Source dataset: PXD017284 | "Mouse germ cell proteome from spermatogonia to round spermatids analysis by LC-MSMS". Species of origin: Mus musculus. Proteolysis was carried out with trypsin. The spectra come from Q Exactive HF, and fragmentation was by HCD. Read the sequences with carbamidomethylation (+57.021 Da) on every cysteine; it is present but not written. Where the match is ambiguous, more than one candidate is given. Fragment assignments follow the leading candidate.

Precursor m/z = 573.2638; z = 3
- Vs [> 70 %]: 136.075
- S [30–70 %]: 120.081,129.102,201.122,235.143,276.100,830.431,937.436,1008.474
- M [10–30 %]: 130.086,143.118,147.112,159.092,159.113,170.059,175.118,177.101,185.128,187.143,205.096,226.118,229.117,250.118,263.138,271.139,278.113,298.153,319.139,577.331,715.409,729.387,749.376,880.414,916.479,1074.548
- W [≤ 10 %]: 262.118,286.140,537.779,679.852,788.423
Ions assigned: 120.081: imm F, 129.102: y1-H2O, 130.086: y1-NH3, 136.075: imm Y, 147.112: y1, 177.101: int. GF-CO, 201.122: a2, 205.096: int. GF, 229.117: b2, 250.118: int. NY-CO, 262.118: int. FN, 278.113: int. NY, 286.140: b3, 319.139: int. GFN, 577.331: y5, 749.376: y7, 880.414: y8, 937.436: y9, 1008.474: y10
Peptide call: VEGFNYAGMGN(+0.98)STNKK
Estimated probability: 95%
Modifications: deamidation on N11
Calculated monoisotopic mass: 1716.7777 Da
Precursor error: -4.7 ppm
Intensity explained: 58%
Bond coverage: 8 of 15
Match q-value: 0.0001
Organism: Mus musculus
Neutral mass: 1716.770 Da